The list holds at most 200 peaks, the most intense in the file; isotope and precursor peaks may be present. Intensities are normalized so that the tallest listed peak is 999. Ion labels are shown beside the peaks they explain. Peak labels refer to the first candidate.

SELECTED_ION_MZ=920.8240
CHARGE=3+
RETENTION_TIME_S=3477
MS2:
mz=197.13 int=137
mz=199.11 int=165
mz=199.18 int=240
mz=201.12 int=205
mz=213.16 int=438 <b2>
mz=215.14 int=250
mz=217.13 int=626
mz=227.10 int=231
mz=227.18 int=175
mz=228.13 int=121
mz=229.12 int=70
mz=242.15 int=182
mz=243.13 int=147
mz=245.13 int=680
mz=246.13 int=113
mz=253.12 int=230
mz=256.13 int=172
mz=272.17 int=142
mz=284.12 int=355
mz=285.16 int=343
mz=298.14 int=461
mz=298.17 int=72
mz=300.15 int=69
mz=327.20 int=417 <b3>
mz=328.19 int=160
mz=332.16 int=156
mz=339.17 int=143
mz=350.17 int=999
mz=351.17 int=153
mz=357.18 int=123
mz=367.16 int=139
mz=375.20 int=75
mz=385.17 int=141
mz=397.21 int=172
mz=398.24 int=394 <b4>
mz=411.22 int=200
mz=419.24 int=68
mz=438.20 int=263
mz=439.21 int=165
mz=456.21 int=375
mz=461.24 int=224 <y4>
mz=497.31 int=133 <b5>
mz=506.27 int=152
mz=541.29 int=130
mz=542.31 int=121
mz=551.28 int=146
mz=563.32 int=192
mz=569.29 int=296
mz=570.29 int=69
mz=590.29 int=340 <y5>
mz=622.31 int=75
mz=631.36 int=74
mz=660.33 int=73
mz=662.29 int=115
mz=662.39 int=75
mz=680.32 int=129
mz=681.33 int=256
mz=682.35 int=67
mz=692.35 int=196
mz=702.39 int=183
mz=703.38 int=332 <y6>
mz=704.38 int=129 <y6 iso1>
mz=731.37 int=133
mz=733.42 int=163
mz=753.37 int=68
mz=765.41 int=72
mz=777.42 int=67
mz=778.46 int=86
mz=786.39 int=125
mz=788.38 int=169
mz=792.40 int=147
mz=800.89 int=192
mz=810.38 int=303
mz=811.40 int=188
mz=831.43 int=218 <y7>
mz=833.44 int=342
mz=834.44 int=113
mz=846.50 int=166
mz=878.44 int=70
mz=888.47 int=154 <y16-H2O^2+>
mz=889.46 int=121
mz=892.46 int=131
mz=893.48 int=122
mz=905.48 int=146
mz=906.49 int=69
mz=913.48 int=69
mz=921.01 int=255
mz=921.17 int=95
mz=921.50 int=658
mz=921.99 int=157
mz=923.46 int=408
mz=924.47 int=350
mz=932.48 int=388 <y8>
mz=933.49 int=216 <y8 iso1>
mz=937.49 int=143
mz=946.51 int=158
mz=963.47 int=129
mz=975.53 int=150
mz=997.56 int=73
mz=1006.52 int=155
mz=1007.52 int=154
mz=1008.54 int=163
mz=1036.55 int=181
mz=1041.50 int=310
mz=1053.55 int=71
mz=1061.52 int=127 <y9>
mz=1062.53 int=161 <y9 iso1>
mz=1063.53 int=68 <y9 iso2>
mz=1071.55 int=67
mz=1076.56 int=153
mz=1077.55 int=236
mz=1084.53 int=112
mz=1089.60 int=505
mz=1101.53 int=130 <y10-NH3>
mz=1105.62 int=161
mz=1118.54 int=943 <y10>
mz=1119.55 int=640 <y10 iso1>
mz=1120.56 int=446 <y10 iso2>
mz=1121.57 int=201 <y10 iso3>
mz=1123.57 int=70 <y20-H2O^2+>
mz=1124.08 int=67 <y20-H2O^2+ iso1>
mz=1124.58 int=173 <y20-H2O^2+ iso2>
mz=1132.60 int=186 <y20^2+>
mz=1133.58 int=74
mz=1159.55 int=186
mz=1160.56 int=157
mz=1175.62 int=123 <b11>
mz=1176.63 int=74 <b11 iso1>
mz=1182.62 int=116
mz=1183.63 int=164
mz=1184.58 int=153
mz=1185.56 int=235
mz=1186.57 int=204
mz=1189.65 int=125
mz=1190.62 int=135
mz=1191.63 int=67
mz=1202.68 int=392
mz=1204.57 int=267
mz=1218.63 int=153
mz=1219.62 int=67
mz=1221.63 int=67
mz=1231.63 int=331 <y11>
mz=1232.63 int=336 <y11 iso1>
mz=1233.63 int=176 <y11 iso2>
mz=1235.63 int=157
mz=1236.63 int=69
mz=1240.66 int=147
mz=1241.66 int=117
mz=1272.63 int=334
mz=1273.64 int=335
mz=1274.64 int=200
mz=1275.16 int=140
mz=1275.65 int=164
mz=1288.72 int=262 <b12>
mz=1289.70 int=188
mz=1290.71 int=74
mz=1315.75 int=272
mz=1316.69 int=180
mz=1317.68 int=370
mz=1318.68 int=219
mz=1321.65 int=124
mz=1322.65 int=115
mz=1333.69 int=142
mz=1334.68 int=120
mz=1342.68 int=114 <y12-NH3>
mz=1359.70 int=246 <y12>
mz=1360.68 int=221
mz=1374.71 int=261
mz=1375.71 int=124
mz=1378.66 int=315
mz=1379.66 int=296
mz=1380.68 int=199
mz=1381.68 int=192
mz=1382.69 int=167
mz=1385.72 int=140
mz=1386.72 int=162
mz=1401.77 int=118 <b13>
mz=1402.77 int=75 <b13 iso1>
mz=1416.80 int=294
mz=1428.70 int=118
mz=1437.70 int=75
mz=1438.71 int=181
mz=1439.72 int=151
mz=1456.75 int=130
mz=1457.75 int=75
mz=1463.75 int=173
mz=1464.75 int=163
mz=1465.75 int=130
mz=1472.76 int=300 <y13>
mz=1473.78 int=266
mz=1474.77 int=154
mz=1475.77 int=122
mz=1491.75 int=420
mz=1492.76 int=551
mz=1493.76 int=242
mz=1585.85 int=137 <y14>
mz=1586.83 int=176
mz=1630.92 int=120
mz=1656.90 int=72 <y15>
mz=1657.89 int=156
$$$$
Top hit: LVNAVQQDVHAILQLGETQIEQSAR
Estimated confidence: 99%
PTMs: none
Calculated monoisotopic mass: 2759.4566 Da
Error: -2.3 ppm
Matched intensity: 23%
Bond coverage: 16 of 24
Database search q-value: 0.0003
Measured neutral mass: 2759.450 Da
Order not shown by the fragments: L1-V2, Q6-H10, Q22-R25

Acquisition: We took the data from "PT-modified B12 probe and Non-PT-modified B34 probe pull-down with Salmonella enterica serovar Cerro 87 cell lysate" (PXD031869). Species of origin: Salmonella enterica subsp. enterica serovar Cerro. Peptides were generated by digestion with trypsin. The mass spectrometer was Q Exactive.